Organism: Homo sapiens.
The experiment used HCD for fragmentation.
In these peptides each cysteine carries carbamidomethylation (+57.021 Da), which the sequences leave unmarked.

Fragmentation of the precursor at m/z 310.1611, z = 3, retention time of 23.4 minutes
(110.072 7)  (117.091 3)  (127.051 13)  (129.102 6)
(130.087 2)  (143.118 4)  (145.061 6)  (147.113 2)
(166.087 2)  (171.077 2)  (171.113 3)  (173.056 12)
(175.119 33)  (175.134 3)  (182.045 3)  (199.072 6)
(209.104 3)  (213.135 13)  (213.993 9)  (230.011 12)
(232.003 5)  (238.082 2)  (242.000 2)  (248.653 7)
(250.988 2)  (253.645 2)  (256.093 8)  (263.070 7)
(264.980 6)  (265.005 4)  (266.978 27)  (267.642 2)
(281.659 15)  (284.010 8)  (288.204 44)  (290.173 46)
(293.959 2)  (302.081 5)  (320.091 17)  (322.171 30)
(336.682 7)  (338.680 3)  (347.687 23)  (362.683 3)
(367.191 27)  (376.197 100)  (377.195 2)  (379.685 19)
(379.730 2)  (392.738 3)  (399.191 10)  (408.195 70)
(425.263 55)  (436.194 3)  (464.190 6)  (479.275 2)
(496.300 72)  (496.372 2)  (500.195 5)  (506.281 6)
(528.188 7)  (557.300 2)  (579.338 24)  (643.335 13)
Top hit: LGDM(ox)AHIR (firm)
Formula: C38H65N13O12S | Calculated mass: 927.4596 Da | Precursor error: +2.0 ppm | Matched intensity: 73% | Bonds covered: 7 of 7 | Organism: Homo sapiens | Measured neutral mass: 927.461 Da
Fragment assignments: y7-CH4SO++ at 376.20, y4+ at 496.30, y7++ at 408.20, y3+ at 425.26, y5-CH4SO++ at 290.17, y2+ at 288.20, y1+ at 175.12, y5++ at 322.17, y5-CH4SO+ at 579.34, y6-CH4SO++ at 347.69, y6++ at 379.69, internal GDM(ox) at 320.09, y3++ at 213.14, y5+ at 643.34, internal GD at 173.06, y7-H2O++ at 399.19, y4++ at 248.65, immonium H at 110.07, internal DM(ox) at 263.07, internal GD-CO at 145.06, a2+ at 143.12, internal AH at 209.10, b2+ at 171.11, y4-NH3+ at 479.28